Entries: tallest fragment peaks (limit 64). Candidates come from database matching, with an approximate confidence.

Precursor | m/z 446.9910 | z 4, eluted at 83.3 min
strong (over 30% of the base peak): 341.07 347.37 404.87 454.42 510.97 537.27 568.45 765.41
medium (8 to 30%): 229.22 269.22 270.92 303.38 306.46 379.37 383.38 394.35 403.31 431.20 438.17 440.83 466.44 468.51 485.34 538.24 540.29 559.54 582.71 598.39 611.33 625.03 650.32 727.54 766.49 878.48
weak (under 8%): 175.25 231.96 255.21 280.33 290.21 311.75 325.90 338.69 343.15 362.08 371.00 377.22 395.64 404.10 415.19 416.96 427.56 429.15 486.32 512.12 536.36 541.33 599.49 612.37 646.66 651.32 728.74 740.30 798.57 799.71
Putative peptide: (+229.16)-FC(+57.02)LDLVDHGARPR, 0.99
PTMs: a TMT 6/10/11-plex tag on the N-terminus and carbamidomethylation on C2
Monoisotopic mass: 1783.9355 Da
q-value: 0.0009
Organism: Paratrimastix pyriformis
Peak identities: 510.97 [y9^2] | 568.45 [y10^2] | 404.87 [y7^2] | 347.37 [y6^2] | 537.27 [b2] | 454.42 [y8^2] | 765.41 [b4] | 341.07 [y9^3] | 379.37 [y10^3] | 650.32 [b3] | 538.24 [b2 isotope] | 383.38 [b4^2] | 766.49 [b4 isotope] | 878.48 [b5] | 303.38 [y8^3] | 625.03 [y11^2] | 175.25 [y1] | 377.22 [b1] | 651.32 [b3 isotope] | 255.21 [y2-17]

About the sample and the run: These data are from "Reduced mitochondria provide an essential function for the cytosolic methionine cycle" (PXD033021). Taxon: Paratrimastix pyriformis. Experimental condition: material: cells; tmt channels: differential centrifugation subcellular fractions (LOPIT). Digested with trypsin. MS/MS on Orbitrap Fusion, fragmentation by CID. MS2 resolution: low (0.5 m/z tolerance).